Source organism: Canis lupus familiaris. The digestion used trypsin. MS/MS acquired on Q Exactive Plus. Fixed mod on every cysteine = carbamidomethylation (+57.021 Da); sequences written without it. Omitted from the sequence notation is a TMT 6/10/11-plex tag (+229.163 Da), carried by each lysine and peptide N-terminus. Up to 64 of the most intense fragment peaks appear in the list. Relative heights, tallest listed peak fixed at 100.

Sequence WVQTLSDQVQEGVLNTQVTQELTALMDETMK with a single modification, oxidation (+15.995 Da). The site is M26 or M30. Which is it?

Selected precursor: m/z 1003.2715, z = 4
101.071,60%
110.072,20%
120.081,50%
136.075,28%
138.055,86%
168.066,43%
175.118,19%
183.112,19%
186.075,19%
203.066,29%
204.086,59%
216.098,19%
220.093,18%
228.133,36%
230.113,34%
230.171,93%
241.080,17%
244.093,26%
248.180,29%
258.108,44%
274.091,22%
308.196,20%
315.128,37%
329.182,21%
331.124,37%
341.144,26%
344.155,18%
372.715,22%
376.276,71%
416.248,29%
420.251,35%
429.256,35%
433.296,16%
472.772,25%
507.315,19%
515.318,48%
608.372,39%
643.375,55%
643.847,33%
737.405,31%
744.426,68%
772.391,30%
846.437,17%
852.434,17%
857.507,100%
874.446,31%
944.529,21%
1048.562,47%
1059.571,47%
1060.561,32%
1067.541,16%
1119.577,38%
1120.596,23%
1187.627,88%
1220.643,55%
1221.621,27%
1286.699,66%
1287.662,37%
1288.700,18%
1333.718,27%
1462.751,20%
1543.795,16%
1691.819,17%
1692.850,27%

Site assignment: M26 (WVQTLSDQVQEGVLNTQVTQELTALM[+15.9949]DETMK). Fits M26, not M30: y_2 at 507.315, y_3 at 608.372 and y_4 at 737.405.

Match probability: 0.99
Identified fragments:
  101.071 imm Q
  230.171 intact tag
  315.128 internal QEG
  329.182 internal VQT
  331.124 internal SDQ
  344.155 internal NTQ
  376.276 y_1
  416.248 b_1
  507.315 y_2
  515.318 b_2
  608.372 y_3
  643.375 b_3
  737.405 y_4
  744.426 b_4
  852.434 y_5
  857.507 b_5
  944.529 b_6
  1059.571 b_7
  1187.627 b_8
  1220.643 y_9-CH4SO
  1286.699 b_9
  1333.718 y_10-CH4SO
  1543.795 b_11